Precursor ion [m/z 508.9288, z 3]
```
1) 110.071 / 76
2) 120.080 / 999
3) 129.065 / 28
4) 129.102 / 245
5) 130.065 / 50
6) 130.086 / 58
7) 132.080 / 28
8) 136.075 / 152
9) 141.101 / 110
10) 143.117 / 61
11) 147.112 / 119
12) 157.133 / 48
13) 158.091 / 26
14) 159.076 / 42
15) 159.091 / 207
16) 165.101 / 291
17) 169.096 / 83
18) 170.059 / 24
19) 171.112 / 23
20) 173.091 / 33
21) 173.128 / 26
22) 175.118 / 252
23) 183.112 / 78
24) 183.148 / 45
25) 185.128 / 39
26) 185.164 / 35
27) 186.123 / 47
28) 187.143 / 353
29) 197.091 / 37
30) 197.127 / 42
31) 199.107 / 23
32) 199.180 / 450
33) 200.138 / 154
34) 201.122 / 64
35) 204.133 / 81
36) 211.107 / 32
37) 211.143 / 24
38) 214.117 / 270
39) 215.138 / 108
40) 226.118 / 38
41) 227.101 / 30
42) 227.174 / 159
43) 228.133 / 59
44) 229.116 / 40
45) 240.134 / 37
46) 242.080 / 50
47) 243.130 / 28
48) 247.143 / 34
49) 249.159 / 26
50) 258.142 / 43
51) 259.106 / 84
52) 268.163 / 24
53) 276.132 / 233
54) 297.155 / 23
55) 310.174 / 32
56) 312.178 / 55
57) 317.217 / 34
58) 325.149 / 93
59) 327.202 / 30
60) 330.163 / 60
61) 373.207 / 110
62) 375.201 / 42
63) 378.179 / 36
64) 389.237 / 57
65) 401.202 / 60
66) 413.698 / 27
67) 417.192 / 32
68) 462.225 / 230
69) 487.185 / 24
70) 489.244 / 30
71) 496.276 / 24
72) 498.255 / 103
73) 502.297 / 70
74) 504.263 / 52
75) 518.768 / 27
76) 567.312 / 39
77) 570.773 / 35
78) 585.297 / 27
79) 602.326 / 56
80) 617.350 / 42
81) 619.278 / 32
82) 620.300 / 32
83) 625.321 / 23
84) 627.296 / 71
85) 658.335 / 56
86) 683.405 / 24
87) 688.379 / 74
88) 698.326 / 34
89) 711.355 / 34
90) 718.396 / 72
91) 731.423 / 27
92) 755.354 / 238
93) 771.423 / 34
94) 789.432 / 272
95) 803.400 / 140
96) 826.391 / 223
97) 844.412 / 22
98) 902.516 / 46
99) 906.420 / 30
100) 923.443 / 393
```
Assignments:
175.118 → y1 +R
312.178 → y2 +H
498.255 → y3 +W
627.296 → y4 +E
755.354 → y6 +GA
378.179 → y6++
826.391 → y7 +A
413.698 → y7++
923.443 → y8 +P
462.225 → y8++
518.768 → y9++ +L
625.321 → y11++ +VN
276.132 → b2 +FQ
375.201 → b3 +V
489.244 → b4 +N
602.326 → b5 +L
158.091 → y1-NH3
906.420 → y8-NH3
259.106 → b2-NH3
585.297 → b5-NH3
226.118 → PAG internal
297.155 → PAGA internal
327.202 → VNL internal
110.071 → immonium H
120.080 → immonium F
159.091 → immonium W
Proposed sequence: FQVNLPAGAEWHR (prob. 0.99)
Modified residues: none | Theoretical neutral mass: 1523.7633 Da | Share of listed intensity explained: 39% | Order taken from the database: F1-Q2, G8-A9
Probable co-eluting peptide: KLLDNVWGEVPEK [z=3] - y1 147.112, y3 373.207, y6 658.335, b6 683.405, y7 844.412

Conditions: Sample source (organism): Phaeodactylum tricornutum. Conditions of this sample: material: cells. Proteolytic enzyme: trypsin. Instrument used: Q Exactive Plus.